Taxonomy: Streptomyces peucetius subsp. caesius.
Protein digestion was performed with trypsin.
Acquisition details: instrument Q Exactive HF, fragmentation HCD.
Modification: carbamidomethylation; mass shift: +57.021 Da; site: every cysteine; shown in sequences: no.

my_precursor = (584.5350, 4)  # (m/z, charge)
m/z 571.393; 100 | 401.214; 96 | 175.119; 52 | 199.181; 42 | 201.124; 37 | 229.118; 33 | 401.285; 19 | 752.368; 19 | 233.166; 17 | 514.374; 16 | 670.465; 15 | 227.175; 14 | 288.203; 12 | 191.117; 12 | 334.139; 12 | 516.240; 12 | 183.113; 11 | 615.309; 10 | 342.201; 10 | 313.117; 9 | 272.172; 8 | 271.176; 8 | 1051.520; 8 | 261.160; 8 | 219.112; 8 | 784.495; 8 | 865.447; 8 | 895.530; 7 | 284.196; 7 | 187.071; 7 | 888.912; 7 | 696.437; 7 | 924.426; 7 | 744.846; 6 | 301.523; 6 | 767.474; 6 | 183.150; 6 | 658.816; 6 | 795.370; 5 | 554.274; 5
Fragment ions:
y1 175.12
AD internal 187.07
FA-28 internal 191.12
a2 201.12
FA internal 219.11
b2 229.12
LF-28 internal 233.17
LF internal 261.16
FAD internal 334.14
b3 342.20
y3 401.21
y4 516.24
y14(3+) 554.27
y5 615.31
y10(2+) 658.82
y12(2+) 744.85
y6 752.37
y13(2+) 795.37
y7 865.45
y8 1051.52
Suggested sequence: IDLFADATGDHQWIHVDPER
How sure: confident, 99%
PTMs: none | Formula: C104H151N29O33 | Monoisotopic mass: 2334.1029 Da | Error: +3.4 ppm | Share of listed intensity explained: 54% | Backbone bonds with an ion: 13 of 19 | Source protein: MaoC family dehydratase (OGH68_07205, A0ABY6I2R5) | Protein's organism: Streptomyces peucetius | Stretches of unproven order: I1-D2, F4-D6, G9-D10, H11-Q12, P18-E19